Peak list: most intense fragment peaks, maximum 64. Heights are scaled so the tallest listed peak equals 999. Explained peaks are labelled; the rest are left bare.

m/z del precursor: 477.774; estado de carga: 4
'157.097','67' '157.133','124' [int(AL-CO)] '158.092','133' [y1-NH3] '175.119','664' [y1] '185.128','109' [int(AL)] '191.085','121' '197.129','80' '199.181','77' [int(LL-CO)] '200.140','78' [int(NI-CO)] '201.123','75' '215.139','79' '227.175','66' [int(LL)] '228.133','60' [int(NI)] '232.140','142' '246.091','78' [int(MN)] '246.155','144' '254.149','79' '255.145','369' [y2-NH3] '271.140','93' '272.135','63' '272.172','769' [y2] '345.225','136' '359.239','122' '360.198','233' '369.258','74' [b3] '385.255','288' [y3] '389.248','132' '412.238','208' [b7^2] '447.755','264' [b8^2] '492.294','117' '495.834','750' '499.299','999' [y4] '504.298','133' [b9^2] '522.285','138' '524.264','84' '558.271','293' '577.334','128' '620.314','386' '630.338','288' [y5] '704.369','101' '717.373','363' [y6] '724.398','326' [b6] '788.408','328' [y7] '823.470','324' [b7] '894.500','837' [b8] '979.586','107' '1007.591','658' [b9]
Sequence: VLRPEEVALLASMNIPR
Reliability: 0.85
Close rivals: ILRPEDVALLASMNIPR (0.15)
More than one peptide fits the precursor and some of the fragments.
PTMs: none
Chemical formula: C84H146N24O24S
Monoisotopic mass: 1907.0663 Da
Intensity explained: 68%
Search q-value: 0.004
Protein's organism: Ruegeria pomeroyi
Observed mass: 1907.067 Da
Order not shown by the fragments: V1-R3, P4-E6

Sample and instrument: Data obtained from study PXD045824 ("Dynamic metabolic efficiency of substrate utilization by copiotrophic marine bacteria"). Species listed for the study: Alteromonas macleodii and Ruegeria pomeroyi DSS-3. Sample details: strain: DSS-3; material: cells; medium: acetate. Proteins were digested with trypsin. MS instrument: Orbitrap Fusion.